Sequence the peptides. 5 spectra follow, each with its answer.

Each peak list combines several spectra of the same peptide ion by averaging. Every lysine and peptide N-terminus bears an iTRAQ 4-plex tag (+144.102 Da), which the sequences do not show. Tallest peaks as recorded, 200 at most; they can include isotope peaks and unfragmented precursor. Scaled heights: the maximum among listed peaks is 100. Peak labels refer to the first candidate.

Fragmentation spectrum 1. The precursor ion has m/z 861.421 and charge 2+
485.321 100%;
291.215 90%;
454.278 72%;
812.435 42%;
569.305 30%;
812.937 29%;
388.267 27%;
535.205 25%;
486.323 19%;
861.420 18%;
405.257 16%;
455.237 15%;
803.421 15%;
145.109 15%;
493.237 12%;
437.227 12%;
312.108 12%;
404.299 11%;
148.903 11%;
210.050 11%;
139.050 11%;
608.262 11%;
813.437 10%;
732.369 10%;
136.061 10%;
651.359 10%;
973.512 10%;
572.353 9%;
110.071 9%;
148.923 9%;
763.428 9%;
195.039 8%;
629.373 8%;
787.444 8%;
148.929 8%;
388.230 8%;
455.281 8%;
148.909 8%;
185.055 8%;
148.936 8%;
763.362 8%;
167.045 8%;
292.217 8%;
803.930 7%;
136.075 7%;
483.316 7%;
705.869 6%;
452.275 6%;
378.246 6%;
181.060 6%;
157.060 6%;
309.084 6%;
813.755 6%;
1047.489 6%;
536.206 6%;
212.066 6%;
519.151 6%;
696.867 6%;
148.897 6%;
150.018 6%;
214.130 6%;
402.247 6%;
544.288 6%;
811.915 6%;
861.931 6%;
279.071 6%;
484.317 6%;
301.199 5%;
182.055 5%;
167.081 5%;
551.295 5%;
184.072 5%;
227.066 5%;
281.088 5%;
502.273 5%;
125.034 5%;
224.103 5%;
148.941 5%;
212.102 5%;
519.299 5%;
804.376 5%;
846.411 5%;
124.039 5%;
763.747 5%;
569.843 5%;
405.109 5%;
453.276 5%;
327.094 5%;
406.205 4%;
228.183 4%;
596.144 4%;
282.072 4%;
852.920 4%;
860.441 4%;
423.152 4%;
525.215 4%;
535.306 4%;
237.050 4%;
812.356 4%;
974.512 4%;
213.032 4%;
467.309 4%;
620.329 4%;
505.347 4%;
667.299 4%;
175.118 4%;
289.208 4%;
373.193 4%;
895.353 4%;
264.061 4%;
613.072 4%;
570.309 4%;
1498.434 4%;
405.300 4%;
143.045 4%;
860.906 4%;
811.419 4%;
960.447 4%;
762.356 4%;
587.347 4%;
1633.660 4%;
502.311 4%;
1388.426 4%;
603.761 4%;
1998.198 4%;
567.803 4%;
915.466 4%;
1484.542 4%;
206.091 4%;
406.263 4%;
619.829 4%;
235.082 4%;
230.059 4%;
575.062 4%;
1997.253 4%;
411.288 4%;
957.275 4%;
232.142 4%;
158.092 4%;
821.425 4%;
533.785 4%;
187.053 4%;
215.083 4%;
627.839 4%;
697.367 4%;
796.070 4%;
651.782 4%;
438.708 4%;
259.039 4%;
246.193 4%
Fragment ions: cleaved tag at 145.11 | y1 at 291.22 | y1 isotope at 292.22 | b1 at 312.11 | y2 at 388.27 | b4-H3PO4 at 455.24 | y3-H2O at 467.31 | y3 at 485.32 | y3 isotope at 486.32 | b4-H2O at 535.21 | b4-H2O isotope at 536.21 | y4 at 572.35 | y12-H2O 2+ at 619.83 | y12-H2O 2+ isotope at 620.33 | y5 at 629.37 | b6-H3PO4 at 651.36 | y14-H2O 2+ at 696.87 | y14-H2O 2+ isotope at 697.37 | y14 2+ at 705.87 | y7 at 787.44 | prec-H3PO4 2+ at 812.44 | prec-H3PO4 2+ isotope at 812.94 | prec-H3PO4 2+ 2nd isotope at 813.44 | prec 2+ at 861.42 | prec 2+ isotope at 861.93 | y9 at 973.51 | y9 isotope at 974.51
Interpretation: S(+79.97)PGSPVGEGTGSPPK, very likely, 95%
Bond coverage: 8 of 14

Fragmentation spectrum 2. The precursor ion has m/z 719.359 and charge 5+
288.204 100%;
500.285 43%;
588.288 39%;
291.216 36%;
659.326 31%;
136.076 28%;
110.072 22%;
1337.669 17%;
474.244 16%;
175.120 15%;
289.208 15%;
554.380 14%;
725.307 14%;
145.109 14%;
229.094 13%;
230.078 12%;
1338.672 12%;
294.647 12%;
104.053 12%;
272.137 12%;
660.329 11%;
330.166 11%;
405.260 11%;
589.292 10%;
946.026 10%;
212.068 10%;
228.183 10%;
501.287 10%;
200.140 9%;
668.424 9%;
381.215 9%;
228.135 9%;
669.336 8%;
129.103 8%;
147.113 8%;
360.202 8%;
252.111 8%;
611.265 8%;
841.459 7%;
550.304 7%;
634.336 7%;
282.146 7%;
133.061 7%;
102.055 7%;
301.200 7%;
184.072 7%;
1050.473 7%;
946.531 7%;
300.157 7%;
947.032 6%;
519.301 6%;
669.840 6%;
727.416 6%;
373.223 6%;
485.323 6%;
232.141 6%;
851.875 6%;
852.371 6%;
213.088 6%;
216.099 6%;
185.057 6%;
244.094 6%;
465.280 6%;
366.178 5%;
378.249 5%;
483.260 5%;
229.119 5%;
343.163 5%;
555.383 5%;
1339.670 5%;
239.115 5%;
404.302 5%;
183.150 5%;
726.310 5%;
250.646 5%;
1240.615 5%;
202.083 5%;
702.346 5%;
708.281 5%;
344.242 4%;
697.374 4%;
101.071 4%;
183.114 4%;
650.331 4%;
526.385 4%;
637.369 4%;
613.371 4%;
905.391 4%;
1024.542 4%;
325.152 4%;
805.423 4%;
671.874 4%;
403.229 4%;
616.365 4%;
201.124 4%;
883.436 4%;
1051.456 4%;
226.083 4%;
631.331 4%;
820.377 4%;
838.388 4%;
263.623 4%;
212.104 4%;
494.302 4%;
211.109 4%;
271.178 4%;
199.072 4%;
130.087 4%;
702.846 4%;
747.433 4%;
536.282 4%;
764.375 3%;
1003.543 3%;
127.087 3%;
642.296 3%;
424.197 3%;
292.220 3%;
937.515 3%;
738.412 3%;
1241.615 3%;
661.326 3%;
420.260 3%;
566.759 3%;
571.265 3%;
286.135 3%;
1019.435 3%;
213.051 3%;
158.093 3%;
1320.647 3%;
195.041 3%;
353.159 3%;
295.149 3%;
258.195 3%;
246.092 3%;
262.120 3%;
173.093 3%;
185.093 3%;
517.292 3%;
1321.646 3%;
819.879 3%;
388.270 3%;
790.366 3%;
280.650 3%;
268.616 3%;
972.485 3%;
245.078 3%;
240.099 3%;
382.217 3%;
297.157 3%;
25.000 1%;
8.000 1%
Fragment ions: immonium Q at 101.07 | immonium M at 104.05 | immonium H at 110.07 | cleaved tag at 145.11 | y1-NH3 at 158.09 | internal AT at 173.09 | y1 at 175.12 | internal PD-CO at 185.09 | internal NL-CO at 200.14 | internal DL-CO at 201.12 | internal DN-CO at 202.08 | internal NP at 212.10 | internal PD at 213.09 | internal NL at 228.14 | internal NN at 229.09 | internal DL at 229.12 | internal DN at 230.08 | b1 at 232.14 | internal TH at 239.12 | internal NM at 246.09 | y4 2+ at 250.65 | internal HN at 252.11 | y2-NH3 at 271.18 | y2 at 288.20 | y2 isotope at 289.21 | internal DNL at 343.16 | internal AK at 344.24 | internal THN at 353.16 | b2 at 360.20 | internal PPGN at 366.18 | y3 at 403.23 | internal ATHN at 424.20 | b3 at 474.24 | y4-NH3 at 483.26 | y4 at 500.29 | y4 isotope at 501.29 | internal PLAK at 554.38 | internal PLAK isotope at 555.38 | b4-NH3 at 571.27 | b4 at 588.29 | b4 isotope at 589.29 | internal PPGNMN at 611.27 | y5 at 613.37 | a5 at 631.33 | b5-NH3 at 642.30 | b5 at 659.33 | b5 isotope at 660.33 | b5 2nd isotope at 661.33 | y12 2+ at 669.34 | y12 2+ isotope at 669.84 | y6 at 727.42 | b6 at 790.37 | y7 at 841.46 | b14 2+ at 851.88 | b14 2+ isotope at 852.37 | b7 at 905.39 | y16-NH3 2+ at 937.52 | y16 2+ at 946.03 | y16 2+ isotope at 946.53 | y16 2+ 2nd isotope at 947.03 | b8 at 1019.44 | y11 at 1240.62 | y11 isotope at 1241.62 | y12-NH3 at 1320.65 | y12-NH3 isotope at 1321.65 | y12 at 1337.67 | y12 isotope at 1338.67 | y12 2nd isotope at 1339.67
Interpretation: SQNNAMDNLM(+15.99)ATHNPLAKPPGNMNNIPDLR, very likely, 90%; SQNNAM(+15.99)DNLMATHNPLAKPPGNMNNIPDLR, long shot, 10%
Localization is not certain.
Bond coverage: 18 of 29

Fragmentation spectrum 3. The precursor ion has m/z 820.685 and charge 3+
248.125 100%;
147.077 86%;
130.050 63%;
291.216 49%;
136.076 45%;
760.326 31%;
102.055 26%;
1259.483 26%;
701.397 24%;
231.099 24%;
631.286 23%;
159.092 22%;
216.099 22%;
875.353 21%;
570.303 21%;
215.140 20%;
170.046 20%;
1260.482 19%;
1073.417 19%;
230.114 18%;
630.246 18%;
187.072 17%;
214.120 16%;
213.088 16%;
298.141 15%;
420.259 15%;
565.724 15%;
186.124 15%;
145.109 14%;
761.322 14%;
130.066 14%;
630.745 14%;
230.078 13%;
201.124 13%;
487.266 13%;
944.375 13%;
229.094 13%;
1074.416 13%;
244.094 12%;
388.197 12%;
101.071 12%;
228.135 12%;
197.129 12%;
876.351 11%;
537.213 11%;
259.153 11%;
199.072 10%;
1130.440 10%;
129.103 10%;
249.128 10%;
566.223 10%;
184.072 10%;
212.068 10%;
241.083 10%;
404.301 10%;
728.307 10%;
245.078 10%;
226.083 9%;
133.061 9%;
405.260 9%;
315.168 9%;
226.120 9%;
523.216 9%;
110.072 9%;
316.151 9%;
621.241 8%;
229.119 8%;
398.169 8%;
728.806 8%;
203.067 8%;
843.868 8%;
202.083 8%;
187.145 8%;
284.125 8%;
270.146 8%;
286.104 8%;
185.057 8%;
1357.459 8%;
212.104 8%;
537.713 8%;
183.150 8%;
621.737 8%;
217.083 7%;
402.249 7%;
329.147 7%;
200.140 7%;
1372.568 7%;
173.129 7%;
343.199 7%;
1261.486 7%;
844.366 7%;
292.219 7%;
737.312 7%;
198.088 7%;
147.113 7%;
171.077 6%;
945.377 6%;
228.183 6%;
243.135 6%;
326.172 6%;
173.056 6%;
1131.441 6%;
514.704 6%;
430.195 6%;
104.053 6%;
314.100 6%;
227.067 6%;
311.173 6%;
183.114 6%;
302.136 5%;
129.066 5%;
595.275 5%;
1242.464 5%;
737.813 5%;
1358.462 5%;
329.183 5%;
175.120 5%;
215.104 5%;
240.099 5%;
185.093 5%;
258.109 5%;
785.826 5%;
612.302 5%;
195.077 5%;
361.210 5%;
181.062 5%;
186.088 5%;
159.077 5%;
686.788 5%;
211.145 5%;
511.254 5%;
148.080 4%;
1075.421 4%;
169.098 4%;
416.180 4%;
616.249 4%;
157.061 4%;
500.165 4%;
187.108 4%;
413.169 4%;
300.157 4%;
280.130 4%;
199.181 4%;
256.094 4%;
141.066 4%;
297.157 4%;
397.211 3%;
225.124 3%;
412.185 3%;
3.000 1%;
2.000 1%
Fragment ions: immonium Q at 101.07 | immonium E at 102.06 | y1-H2O at 129.07 | y1-NH3 at 130.05 | cleaved tag at 145.11 | y1 at 147.08 | y1 isotope at 148.08 | y2-H2O at 230.11 | y2-NH3 at 231.10 | y2 at 248.13 | y2 isotope at 249.13 | b1 at 259.15 | internal VDS-H2O at 284.13 | internal TNV-H2O at 297.16 | internal DSI-H2O at 298.14 | internal GEL at 300.16 | internal VDS at 302.14 | internal LTN-H2O at 311.17 | internal TNV at 315.17 | internal DSI at 316.15 | internal NVD at 329.15 | internal LTN at 329.18 | y3-H2O at 343.20 | y3 at 361.21 | b2 at 388.20 | internal NVDS at 416.18 | internal TNVD at 430.20 | b4 at 631.29 | b5 at 760.33 | b5 isotope at 761.32 | b6 at 875.35 | b6 isotope at 876.35 | b7-H3PO4 at 944.38 | b7-H3PO4 isotope at 945.38 | b8-H3PO4 at 1073.42 | b8-H3PO4 isotope at 1074.42 | b8-H3PO4 2nd isotope at 1075.42 | b9-H3PO4 at 1130.44 | b9-H3PO4 isotope at 1131.44 | b10-H3PO4 at 1259.48 | b10-H3PO4 isotope at 1260.48 | b10-H3PO4 2nd isotope at 1261.49 | b10 at 1357.46 | b10 isotope at 1358.46 | b11-H3PO4 at 1372.57
Interpretation: NEENEDS(+79.97)EGELTNVDSIITQ, near certain, 99%
Bond coverage: 9 of 19; From protein: Chloroquine resistance transporter (CRT, Q8IBZ9); Residues: 405-424

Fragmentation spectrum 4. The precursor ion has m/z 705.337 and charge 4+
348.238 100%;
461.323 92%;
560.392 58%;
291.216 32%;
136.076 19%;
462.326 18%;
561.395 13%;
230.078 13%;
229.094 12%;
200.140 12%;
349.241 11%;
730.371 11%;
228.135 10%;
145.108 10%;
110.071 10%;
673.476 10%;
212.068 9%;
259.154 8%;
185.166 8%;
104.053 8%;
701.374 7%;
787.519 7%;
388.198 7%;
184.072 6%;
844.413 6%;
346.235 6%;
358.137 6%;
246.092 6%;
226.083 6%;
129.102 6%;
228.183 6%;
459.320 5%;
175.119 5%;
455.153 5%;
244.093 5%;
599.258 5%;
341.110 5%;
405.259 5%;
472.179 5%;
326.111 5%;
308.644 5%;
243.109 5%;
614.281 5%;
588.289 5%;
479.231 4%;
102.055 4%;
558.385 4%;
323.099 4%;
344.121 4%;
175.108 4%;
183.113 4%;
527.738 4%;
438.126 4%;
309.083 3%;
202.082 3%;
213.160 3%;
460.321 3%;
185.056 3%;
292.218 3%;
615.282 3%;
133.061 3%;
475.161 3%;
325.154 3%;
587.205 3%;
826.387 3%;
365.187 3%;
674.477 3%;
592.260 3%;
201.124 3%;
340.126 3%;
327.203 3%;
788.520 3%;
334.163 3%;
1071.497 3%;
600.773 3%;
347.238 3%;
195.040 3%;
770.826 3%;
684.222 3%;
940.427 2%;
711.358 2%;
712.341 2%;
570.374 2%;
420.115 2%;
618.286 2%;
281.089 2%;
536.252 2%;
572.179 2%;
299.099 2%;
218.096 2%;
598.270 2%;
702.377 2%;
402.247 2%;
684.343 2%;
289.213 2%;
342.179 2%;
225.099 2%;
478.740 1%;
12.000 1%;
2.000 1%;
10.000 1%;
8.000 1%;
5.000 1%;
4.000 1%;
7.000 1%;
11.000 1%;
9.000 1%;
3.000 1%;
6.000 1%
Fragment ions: immonium E at 102.06 | immonium M at 104.05 | cleaved tag at 145.11 | internal IV-CO at 185.17 | internal NI-CO at 200.14 | internal DN-CO at 202.08 | internal IV at 213.16 | internal NM-CO at 218.10 | internal EN-H2O at 226.08 | internal NI at 228.14 | internal NN at 229.09 | internal DN at 230.08 | internal NQ at 243.11 | internal EN at 244.09 | internal NM at 246.09 | b1 at 259.15 | y1 at 291.22 | y1 isotope at 292.22 | internal NIV at 327.20 | internal ENN-H2O at 340.13 | internal NNI at 342.18 | internal NDN at 344.12 | y2 at 348.24 | y2 isotope at 349.24 | internal ENN at 358.14 | b2 at 388.20 | y3 at 461.32 | y3 isotope at 462.33 | internal NNNE at 472.18 | internal NDNM at 475.16 | y4 at 560.39 | y4 isotope at 561.40 | b4-H2O at 598.27 | b4-NH3 at 599.26 | y5 at 673.48 | y5 isotope at 674.48 | b5-H2O at 711.36 | b5-NH3 at 712.34 | y6 at 787.52 | y6 isotope at 788.52 | b6-NH3 at 826.39 | b7-NH3 at 940.43 | b8 at 1071.50
Interpretation: NENNINNNEDNQNDNMNIVLGK, very likely, 90%
Bond coverage: 9 of 21

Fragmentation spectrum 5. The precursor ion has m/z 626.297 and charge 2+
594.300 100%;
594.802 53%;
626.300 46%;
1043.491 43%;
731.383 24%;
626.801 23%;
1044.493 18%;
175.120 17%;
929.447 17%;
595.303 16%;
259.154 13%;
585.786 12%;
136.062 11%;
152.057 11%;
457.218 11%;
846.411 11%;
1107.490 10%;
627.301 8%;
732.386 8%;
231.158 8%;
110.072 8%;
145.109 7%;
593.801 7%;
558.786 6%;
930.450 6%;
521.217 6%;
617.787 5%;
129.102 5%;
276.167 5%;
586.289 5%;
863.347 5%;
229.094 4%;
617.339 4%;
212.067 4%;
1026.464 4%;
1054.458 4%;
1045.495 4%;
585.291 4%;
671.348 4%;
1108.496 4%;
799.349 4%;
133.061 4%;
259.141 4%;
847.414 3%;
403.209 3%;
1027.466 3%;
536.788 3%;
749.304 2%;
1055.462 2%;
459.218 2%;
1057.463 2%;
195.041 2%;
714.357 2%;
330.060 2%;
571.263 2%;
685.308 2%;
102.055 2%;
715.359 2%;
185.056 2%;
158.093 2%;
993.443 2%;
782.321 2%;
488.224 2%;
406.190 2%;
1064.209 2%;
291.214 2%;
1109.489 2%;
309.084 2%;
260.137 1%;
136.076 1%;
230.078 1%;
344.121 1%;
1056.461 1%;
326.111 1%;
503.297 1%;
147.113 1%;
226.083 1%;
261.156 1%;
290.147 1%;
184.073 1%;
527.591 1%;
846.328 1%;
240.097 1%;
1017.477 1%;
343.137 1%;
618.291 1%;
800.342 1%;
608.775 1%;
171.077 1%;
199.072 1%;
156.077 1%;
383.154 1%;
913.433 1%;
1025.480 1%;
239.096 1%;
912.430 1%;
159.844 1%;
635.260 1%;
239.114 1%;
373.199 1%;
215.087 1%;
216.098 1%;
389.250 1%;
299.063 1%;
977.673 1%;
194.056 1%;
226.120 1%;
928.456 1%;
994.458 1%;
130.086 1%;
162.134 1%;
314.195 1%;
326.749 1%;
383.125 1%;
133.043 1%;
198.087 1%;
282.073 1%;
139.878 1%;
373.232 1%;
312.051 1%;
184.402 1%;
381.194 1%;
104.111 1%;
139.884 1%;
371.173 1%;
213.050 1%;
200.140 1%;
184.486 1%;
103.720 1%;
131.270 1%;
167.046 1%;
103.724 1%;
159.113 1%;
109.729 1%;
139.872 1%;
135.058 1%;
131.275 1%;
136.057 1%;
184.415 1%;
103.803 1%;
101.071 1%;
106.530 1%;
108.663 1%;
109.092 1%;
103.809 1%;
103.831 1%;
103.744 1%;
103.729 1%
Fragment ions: cleaved tag at 145.11 | y1-NH3 at 158.09 | y1 at 175.12 | a1 at 231.16 | y2-NH3 at 259.14 | b1 at 259.15 | y2 at 276.17 | internal NNN at 343.14 | internal DNN at 344.12 | y3 at 389.25 | b2 at 406.19 | b3-CH4SO at 457.22 | y8-H2O 2+ at 488.22 | y4 at 503.30 | b3 at 521.22 | b4-CH4SO at 571.26 | prec-CH4SO 2+ at 594.30 | prec-CH4SO 2+ isotope at 594.80 | prec-CH4SO 2+ 2nd isotope at 595.30 | y5 at 617.34 | prec-NH3 2+ at 617.79 | prec-NH3 2+ isotope at 618.29 | prec 2+ at 626.30 | prec 2+ isotope at 626.80 | prec 2+ 2nd isotope at 627.30 | b4 at 635.26 | b5-CH4SO at 685.31 | y6-NH3 at 714.36 | y6 at 731.38 | y6 isotope at 732.39 | b5 at 749.30 | b6-CH4SO at 799.35 | b6-CH4SO isotope at 800.34 | b6-NH3 at 846.33 | y7 at 846.41 | y7 isotope at 847.41 | b6 at 863.35 | b7-CH4SO at 912.43 | b7-CH4SO isotope at 913.43 | y8-CH4SO at 929.45 | y8-CH4SO isotope at 930.45 | y8 at 993.44 | y8 isotope at 994.46
Interpretation: NM(+15.99)DNNNITR, near certain, 99%
Bond coverage: 8 of 8

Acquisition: The sample derives from Plasmodium falciparum. The spectra were recorded with HCD fragmentation.